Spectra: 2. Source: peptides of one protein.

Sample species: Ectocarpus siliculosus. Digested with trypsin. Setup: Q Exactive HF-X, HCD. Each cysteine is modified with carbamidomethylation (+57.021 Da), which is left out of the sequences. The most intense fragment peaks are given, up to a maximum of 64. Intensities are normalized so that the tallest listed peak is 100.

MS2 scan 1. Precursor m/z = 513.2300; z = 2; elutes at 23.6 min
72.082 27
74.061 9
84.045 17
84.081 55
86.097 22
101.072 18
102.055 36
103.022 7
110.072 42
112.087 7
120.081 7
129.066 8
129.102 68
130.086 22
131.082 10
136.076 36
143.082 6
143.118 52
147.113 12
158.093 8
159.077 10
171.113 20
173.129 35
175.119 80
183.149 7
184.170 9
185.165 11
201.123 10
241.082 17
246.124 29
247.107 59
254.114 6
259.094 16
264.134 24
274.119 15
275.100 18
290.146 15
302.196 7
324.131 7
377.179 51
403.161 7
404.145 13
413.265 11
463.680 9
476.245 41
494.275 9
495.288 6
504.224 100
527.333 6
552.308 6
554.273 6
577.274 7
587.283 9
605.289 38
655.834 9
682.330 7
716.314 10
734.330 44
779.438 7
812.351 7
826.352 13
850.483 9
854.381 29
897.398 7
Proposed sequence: QYEEVSDR [0.99]
Assigned peaks:
y1: 175.119
y2: 290.146
y3: 377.179
y4: 476.245
y5: 605.289
y6: 734.330
y7: 897.398
y1-NH3: 158.093
y5-H2O: 587.283
y6-H2O: 716.314
b2-H2O: 274.119
b2-NH3: 275.100
b3-H2O: 403.161
b3-NH3: 404.145
a1: 101.072
a2: 264.134
parent-H2O²⁺: 504.224
int(EE-H2O): 241.082
int(EE): 259.094
immonium V: 72.082
immonium E-H2O: 84.045
immonium E: 102.055
immonium R-NH3: 112.087
immonium Y: 136.076

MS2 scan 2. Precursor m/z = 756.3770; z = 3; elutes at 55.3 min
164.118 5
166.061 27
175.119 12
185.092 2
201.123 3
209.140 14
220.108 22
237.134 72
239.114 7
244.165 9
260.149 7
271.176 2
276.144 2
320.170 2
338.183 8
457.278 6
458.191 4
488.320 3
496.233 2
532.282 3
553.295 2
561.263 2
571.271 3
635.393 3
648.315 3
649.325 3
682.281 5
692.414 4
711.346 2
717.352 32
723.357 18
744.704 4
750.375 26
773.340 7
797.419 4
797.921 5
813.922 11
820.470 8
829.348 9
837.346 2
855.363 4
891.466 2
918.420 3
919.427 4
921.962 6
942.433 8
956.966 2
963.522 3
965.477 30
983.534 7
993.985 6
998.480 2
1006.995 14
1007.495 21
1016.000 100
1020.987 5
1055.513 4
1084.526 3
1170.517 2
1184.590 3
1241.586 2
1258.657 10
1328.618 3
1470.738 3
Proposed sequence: VHTSTDRPDFQYGQFTVIR [0.99]
Assigned peaks:
y1: 175.119
y4: 488.320
y5: 635.393
y7: 820.470
y8: 983.534
y10: 1258.657
y12: 1470.738
y13²⁺: 813.922
y15²⁺: 921.962
y16²⁺: 965.477
y17²⁺: 1016.000
y18²⁺: 1084.526
y18³⁺: 723.357
b2: 237.134
b3: 338.183
y2-NH3: 271.176
y16-NH3²⁺: 956.966
y17-H2O²⁺: 1006.995
y17-NH3²⁺: 1007.495
b3-H2O: 320.170
b9-H2O²⁺: 496.233
a2: 209.140
parent-H2O³⁺: 750.375
int(TV): 201.123
int(HT): 239.114

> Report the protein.
Sorting nexin 1 (SNX1, D8LM83).

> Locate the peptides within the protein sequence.
VHTSTDRPDFQYGQFTVIR (52-70), QYEEVSDR (357-364).

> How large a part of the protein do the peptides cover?
27/434 residues (6%).